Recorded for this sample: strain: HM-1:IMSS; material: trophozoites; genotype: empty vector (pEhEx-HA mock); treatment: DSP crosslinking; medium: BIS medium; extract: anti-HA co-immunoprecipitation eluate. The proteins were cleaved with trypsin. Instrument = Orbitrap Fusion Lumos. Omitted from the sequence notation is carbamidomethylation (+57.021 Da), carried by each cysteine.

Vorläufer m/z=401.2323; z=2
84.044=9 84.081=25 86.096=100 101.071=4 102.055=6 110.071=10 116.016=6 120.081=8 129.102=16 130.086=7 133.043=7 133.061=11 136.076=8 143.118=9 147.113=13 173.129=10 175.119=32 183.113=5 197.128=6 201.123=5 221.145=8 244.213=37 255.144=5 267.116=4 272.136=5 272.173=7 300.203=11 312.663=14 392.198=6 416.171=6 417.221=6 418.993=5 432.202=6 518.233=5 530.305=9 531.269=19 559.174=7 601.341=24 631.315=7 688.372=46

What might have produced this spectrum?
{"ISALQNR": "99%"}

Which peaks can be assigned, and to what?
imm(Q-17): 84.044
imm(L/I): 86.096
imm(Q): 101.071
a2: 173.129
y1: 175.119
b2-18: 183.113
b2: 201.123
y2-17: 272.136
y3: 417.221
y4: 530.305
y5: 601.341
y6: 688.372

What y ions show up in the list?
y1, y3, y4, y5 and y6.

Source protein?
Actin, putative (EHI_131230, C4LXI9), residues 838 to 844.